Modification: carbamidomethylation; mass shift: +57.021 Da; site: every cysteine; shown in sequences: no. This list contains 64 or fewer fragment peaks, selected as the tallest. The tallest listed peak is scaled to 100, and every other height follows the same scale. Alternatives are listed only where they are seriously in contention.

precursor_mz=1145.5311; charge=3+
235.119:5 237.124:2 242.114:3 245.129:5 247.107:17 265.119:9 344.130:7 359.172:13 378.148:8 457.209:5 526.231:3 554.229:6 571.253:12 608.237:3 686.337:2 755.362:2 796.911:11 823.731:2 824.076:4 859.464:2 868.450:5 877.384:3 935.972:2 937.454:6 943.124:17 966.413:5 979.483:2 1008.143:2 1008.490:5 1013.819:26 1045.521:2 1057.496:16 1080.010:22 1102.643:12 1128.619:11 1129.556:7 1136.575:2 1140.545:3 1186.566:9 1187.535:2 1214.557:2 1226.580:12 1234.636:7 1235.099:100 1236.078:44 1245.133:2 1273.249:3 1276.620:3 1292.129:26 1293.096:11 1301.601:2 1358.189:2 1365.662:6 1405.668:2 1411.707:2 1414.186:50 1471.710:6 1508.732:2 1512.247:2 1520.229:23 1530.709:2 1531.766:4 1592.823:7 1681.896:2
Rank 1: YTMPDPFNPNVSNSYDMFIRGEEVLSGAQR
Posterior probability: 99%
Modified residues: none
Calculated monoisotopic mass: 3433.5707 Da
Explained intensity: 69%
Backbone bonds with an ion: 15 of 29
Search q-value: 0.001
Protein: Aspartate--tRNA ligase, cytoplasmic (NEMVEDRAFT_v1g205625, A7S265)
Location: 407-436
Species: Nematostella vectensis
Residues whose order the peaks leave open: Y1-T2, S12-N13, Y15-D16, M17-R20, G21-E22, E23-R30
Assignments: 859.464: y8+, 1045.521: y10+, 1592.823: y14+, 796.911: y14++, 935.972: y16++, 979.483: y17++, 1080.010: y19++, 1129.556: y20++, 1186.566: y21++, 1235.099: y22++, 1292.129: y23++, 1365.662: y24++, 1414.186: y25++, 1471.710: y26++, 1520.229: y27++, 1013.819: y27+++, 1057.496: y28+++, 265.119: b2+, 608.237: b5+, 966.413: b8+, 1226.580: y22-NH3++, 1405.668: y25-NH3++, 247.107: b2-H2O+, 378.148: b3-H2O+, 237.124: a2+, 245.129: int. PF, 344.130: int. MPD, 359.172: int. PFN, 457.209: int. PDPF, 571.253: int. PDPFN

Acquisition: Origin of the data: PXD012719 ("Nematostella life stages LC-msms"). organism=Nematostella vectensis. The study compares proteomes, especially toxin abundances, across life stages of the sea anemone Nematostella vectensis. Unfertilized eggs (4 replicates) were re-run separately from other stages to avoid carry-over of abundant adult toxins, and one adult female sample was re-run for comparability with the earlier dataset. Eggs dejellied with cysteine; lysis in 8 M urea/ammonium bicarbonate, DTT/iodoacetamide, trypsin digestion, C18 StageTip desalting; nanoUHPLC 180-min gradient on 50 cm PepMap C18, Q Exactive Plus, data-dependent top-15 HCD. The peptides result from digestion with trypsin. Tandem mass spectra were obtained by HCD.